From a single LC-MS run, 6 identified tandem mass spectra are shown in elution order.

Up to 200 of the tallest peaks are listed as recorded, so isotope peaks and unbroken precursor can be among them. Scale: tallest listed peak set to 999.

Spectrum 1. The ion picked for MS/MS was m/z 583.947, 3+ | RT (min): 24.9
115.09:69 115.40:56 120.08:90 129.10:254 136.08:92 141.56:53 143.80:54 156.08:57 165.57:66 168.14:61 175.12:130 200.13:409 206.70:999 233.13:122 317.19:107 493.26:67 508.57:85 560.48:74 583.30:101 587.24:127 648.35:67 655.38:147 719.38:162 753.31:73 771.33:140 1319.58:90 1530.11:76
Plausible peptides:
1. ADRDEPSPYAAM[Oxidation]LAAR | fairly high
Mods: oxidation on M12
Calculated mass: 1748.8152 Da
Backbone bonds with an ion: 6 of 15
From protein: Small ribosomal subunit protein uS11 (rps11, Q8U0E3)
Position in protein: 50-65
Fragment matches: [(175.12, "y1"), (317.19, "y3"), (648.35, "y6"), (719.38, "y7"), (587.24, "b5"), (771.33, "b7"), (655.38, "y7-CH4SO"), (753.31, "b7-H2O"), (136.08, "imm. Y")]

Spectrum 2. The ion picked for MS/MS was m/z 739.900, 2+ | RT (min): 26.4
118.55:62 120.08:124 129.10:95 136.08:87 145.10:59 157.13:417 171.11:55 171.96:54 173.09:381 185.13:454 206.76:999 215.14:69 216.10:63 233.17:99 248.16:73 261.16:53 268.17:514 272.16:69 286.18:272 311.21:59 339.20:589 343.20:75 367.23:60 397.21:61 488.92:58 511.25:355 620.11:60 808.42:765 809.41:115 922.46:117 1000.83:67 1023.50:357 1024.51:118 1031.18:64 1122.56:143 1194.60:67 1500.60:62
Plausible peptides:
1. ALTAVTNPTVNSYK | high
Mods: none
Calculated mass: 1477.7777 Da
Backbone bonds with an ion: 7 of 13
From protein: Glutamine synthetase (glnA, Q05907)
Position in protein: 269-282
Fragment matches: [(397.21, "y3"), (511.25, "y4"), (808.42, "y7"), (922.46, "y8"), (1023.50, "y9"), (185.13, "b2"), (286.18, "b3"), (129.10, "y1-H2O"), (268.17, "b3-H2O"), (339.20, "b4-H2O"), (157.13, "a2"), (171.11, "int. AV"), (215.14, "int. LT"), (216.10, "int. TN"), (272.16, "int. TAV"), (136.08, "imm. Y"), (1024.51, "y9 isotope")]

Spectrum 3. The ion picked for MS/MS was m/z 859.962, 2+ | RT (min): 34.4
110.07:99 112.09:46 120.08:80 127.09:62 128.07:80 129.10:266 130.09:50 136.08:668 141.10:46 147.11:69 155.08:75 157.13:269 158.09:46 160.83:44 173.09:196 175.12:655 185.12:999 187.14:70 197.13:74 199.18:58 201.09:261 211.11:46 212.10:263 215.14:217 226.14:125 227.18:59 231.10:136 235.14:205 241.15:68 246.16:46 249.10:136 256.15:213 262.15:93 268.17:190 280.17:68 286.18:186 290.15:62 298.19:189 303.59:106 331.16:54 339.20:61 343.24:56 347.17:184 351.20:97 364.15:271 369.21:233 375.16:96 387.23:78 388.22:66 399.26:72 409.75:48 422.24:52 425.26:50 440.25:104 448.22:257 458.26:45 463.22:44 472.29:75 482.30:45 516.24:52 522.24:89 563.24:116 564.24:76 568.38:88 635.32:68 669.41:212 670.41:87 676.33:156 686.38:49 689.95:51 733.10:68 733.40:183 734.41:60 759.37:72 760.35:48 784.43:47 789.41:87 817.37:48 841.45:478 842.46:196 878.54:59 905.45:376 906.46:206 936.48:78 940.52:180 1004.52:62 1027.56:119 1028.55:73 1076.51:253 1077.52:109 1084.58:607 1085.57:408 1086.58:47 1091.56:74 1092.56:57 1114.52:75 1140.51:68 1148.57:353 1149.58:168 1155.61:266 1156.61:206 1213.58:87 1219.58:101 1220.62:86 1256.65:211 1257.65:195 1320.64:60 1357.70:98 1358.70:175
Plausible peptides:
1. IAITTAGSVGDVQM[Oxidation]LAR | fairly high
2. IATITAGSVGDVQM[Oxidation]LAR | very low
The order of two neighbouring residues is in doubt.
Mods: oxidation on M14
Calculated mass: 1717.9033 Da
Backbone bonds with an ion: 8 of 16
From protein: Proteasome subunit beta 1 (psmB1, Q8U4C9)
Position in protein: 47-63
Fragment matches (top candidate): [(175.12, "y1"), (246.16, "y2"), (733.40, "y6"), (905.45, "y8"), (1004.52, "y9"), (1091.56, "y10"), (1148.57, "y11"), (1320.64, "y13"), (399.26, "b4"), (158.09, "y1-NH3"), (669.41, "y6-CH4SO"), (784.43, "y7-CH4SO"), (841.45, "y8-CH4SO"), (940.52, "y9-CH4SO"), (1084.58, "y11-CH4SO"), (1155.61, "y12-CH4SO"), (1256.65, "y13-CH4SO"), (482.30, "b5-H2O"), (157.13, "a2"), (112.09, "imm. R-NH3"), (670.41, "y6-CH4SO isotope"), (734.41, "y6 isotope"), (842.46, "y8-CH4SO isotope"), (906.46, "y8 isotope"), (1085.57, "y11-CH4SO isotope"), (1086.58, "y11-CH4SO 2nd isotope"), (1092.56, "y10 isotope"), (1149.58, "y11 isotope"), (1156.61, "y12-CH4SO isotope"), (1257.65, "y13-CH4SO isotope")]

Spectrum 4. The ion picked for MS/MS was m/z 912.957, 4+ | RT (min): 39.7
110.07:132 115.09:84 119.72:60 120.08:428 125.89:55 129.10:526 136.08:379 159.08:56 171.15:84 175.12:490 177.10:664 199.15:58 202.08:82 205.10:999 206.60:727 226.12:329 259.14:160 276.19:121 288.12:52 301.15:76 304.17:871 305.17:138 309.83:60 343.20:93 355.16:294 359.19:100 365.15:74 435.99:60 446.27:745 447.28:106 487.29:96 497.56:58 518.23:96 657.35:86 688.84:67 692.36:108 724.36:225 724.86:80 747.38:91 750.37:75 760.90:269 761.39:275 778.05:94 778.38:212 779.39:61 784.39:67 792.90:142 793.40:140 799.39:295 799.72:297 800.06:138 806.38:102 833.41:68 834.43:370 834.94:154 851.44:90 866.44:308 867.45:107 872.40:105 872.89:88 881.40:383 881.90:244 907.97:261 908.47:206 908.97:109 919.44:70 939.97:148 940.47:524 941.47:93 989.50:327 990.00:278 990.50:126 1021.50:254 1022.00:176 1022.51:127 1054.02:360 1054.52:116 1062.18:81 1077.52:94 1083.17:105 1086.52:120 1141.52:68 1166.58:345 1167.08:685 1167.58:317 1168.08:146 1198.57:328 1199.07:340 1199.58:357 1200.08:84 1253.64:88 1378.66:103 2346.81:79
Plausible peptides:
1. GFVVNSYKSGLTPQEYFFHAM[Oxidation]GGREGLVDTAVR | fairly high
Mods: oxidation on M21
Calculated mass: 3647.7831 Da
Backbone bonds with an ion: 11 of 32
Fragment matches: [(175.12, "y1"), (446.27, "y4"), (688.84, "y13^2+"), (724.36, "y14^2+"), (792.90, "y15^2+"), (866.44, "y16^2+"), (939.97, "y17^2+"), (1021.50, "y18^2+"), (1198.57, "y21^2+"), (799.39, "y21^3+"), (205.10, "b2"), (304.17, "b3"), (1253.64, "b12"), (760.90, "y15-CH4SO^2+"), (784.39, "y15-NH3^2+"), (834.43, "y16-CH4SO^2+"), (907.97, "y17-CH4SO^2+"), (989.50, "y18-CH4SO^2+"), (1077.52, "y19-NH3^2+"), (1141.52, "y20-NH3^2+"), (1166.58, "y21-CH4SO^2+"), (177.10, "a2"), (171.15, "int. VV-CO"), (199.15, "int. VV"), (202.08, "int. NS"), (226.12, "int. PQ"), (301.15, "int. VNS"), (355.16, "int. PQE"), (359.19, "int. SGLT"), (365.15, "int. NSY"), (110.07, "imm. H"), (120.08, "imm. F"), (136.08, "imm. Y"), (305.17, "b3 isotope"), (447.28, "y4 isotope"), (724.86, "y14^2+ isotope"), (793.40, "y15^2+ isotope"), (799.72, "y21^3+ isotope"), (800.06, "y21^3+ 2nd isotope"), (834.94, "y16-CH4SO^2+ isotope"), (908.47, "y17-CH4SO^2+ isotope"), (908.97, "y17-CH4SO^2+ 2nd isotope"), (990.00, "y18-CH4SO^2+ isotope"), (990.50, "y18-CH4SO^2+ 2nd isotope"), (1022.00, "y18^2+ isotope"), (1022.51, "y18^2+ 2nd isotope"), (1167.08, "y21-CH4SO^2+ isotope"), (1167.58, "y21-CH4SO^2+ 2nd isotope"), (1168.08, "y21-CH4SO^2+ 3rd isotope"), (1199.07, "y21^2+ isotope"), (1199.58, "y21^2+ 2nd isotope"), (1200.08, "y21^2+ 3rd isotope")]

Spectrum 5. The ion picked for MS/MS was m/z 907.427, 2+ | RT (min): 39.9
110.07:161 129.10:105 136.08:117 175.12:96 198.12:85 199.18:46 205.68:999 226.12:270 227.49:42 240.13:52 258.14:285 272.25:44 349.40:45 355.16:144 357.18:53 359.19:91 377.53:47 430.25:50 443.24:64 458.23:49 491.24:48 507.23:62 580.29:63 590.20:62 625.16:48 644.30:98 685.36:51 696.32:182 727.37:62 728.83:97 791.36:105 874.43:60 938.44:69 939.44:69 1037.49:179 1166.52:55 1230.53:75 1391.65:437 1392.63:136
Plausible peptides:
1. SGLTPQEYFFHAM[Oxidation]GGR | high
Mods: oxidation on M13
Calculated mass: 1812.8254 Da
Backbone bonds with an ion: 8 of 15
Fragment matches: [(175.12, "y1"), (507.23, "y5"), (644.30, "y6"), (791.36, "y7"), (938.44, "y8"), (1230.53, "y10"), (258.14, "b3"), (359.19, "b4"), (580.29, "y6-CH4SO"), (727.37, "y7-CH4SO"), (874.43, "y8-CH4SO"), (1037.49, "y9-CH4SO"), (1391.65, "y12-CH4SO"), (240.13, "b3-H2O"), (696.32, "b7-NH3"), (355.16, "int. PQE"), (110.07, "imm. H"), (136.08, "imm. Y"), (939.44, "y8 isotope")]

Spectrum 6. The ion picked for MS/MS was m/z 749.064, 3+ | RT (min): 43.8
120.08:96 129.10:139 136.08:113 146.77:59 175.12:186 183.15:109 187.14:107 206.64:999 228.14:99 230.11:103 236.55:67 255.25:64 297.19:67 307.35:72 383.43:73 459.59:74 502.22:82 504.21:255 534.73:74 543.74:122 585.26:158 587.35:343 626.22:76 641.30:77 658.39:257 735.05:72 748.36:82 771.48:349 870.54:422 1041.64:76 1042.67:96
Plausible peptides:
1. TQDKEAGDGTTTAVVIAGELLR | fairly high
Mods: none
Calculated mass: 2244.1598 Da
Backbone bonds with an ion: 7 of 21
From protein: Thermosome subunit (PFDSM3638_09940, A0A5C0XS07)
Position in protein: 88-109
Fragment matches: [(175.12, "y1"), (587.35, "y5"), (658.39, "y6"), (771.48, "y7"), (870.54, "y8"), (230.11, "b2"), (502.22, "b10^2+"), (585.26, "b5-NH3"), (543.74, "b11-H2O^2+")]

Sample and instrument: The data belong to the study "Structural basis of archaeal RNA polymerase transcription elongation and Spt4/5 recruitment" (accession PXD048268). The origin of the sample is Pyrococcus furiosus. His-tag pulldown on MagneHis beads from lysed cells, acetone precipitation, SDS-PAGE with 23 gel slices, in-gel trypsin digestion, C18 nanoLC, Q Exactive HF DDA Top30; Mascot-merged results per lane. The sample: material: His-tag affinity eluate from cell lysate; genotype: His-tagged rpoD (RNA polymerase subunit D); treatment: pulldown bait: His-tagged RNA polymerase; time: 12 hours growth; medium: half-strength SME with yeast extract, peptone, pyruvate; setting: 95 °C, anaerobic. The sample was digested using trypsin. The measurements were made on Q Exactive HF.